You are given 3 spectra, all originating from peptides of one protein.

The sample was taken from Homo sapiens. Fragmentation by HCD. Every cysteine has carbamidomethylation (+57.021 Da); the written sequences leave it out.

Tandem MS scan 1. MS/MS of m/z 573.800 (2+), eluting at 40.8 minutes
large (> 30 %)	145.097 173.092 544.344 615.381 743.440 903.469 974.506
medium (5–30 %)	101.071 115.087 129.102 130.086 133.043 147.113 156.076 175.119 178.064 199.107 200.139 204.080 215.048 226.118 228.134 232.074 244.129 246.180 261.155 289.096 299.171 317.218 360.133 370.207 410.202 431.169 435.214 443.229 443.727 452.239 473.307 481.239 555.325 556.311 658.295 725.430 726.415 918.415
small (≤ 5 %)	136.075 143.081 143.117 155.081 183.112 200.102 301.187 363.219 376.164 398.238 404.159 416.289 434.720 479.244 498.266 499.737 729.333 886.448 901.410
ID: TAACQAAGVAVK
Certainty: very high, 99%
Fragment matches: immonium Q 101.071 | internal AA-CO 115.087 | y1-H2O+ 129.102 | y1-NH3+ 130.086 | immonium C(cam) 133.043 | internal AA 143.081 | a2+ 145.097 | y1+ 147.113 | b2-H2O+ 155.081 | b2+ 173.092 | internal QA 200.102 | internal AC-CO 204.080 | b3-H2O+ 226.118 | internal AGV 228.134 | internal AC 232.074 | b3+ 244.129 | y2+ 246.180 | internal CQ 289.096 | internal AAGV 299.171 | y3+ 317.218 | internal ACQ 360.133 | a4+ 376.164 | b4+ 404.159 | y4+ 416.289 | internal AACQ 431.169 | y9-NH3++ 443.727 | y9++ 452.239 | y5+ 473.307 | y10-NH3++ 479.244 | y6+ 544.344 | y7+ 615.381 | y8-NH3+ 726.415 | y8+ 743.440 | y9-NH3+ 886.448 | b10+ 901.410 | y9+ 903.469 | y10+ 974.506

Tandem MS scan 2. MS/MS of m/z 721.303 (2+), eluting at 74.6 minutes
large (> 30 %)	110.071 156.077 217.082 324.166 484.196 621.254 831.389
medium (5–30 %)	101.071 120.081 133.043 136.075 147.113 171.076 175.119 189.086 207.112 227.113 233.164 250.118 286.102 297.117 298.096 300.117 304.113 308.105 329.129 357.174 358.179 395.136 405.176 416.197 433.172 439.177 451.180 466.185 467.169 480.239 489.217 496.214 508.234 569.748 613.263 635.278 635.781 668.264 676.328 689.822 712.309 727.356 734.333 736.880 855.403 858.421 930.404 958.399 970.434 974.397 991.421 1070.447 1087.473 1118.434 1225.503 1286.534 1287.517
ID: TDSFCPLHCPAH
Certainty: very high, 99%
Fragment matches: immonium H 110.071 | immonium F 120.081 | immonium C(cam) 133.043 | y1+ 156.077 | a2+ 189.086 | b2+ 217.082 | y2+ 227.113 | b3-H2O+ 286.102 | internal HC 298.096 | b3+ 304.113 | internal FC 308.105 | y3+ 324.166 | internal CPA 329.129 | internal SFC 395.136 | y7++ 416.197 | b4-H2O+ 433.172 | b4+ 451.180 | y4-H2O+ 466.185 | y4+ 484.196 | y8++ 496.214 | internal CPLH 508.234 | y9++ 569.748 | y10++ 613.263 | y5+ 621.254 | y6+ 734.333 | y7+ 831.389 | a8+ 930.404 | b8+ 958.399 | y8+ 991.421 | b9+ 1118.434 | b11+ 1286.534

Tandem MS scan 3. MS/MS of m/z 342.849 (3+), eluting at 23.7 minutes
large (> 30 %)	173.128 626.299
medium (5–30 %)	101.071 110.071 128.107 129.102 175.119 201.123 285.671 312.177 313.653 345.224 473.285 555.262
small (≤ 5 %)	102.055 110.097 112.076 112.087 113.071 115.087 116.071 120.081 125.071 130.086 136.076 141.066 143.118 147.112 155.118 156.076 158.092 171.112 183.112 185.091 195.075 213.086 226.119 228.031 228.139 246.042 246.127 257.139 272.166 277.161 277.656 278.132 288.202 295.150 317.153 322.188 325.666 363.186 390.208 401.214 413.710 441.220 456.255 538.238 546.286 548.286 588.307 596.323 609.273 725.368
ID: TVTVANEHR
Certainty: very high, 99%
Fragment matches: immonium E 102.055 | immonium H 110.071 | immonium R-NH3 112.087 | internal VA-CO 143.118 | y1-NH3+ 158.092 | internal VA 171.112 | a2+ 173.128 | y1+ 175.119 | b2-H2O+ 183.112 | b2+ 201.123 | y4++ 278.132 | y2-NH3+ 295.150 | y2+ 312.177 | y5++ 313.653 | y6++ 363.186 | y7++ 413.710 | y3+ 441.220 | y4-NH3+ 538.238 | y4+ 555.262 | y5-NH3+ 609.273 | y5+ 626.299 | y6+ 725.368

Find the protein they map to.
IgGFc-binding protein (FCGBP, Q9Y6R7).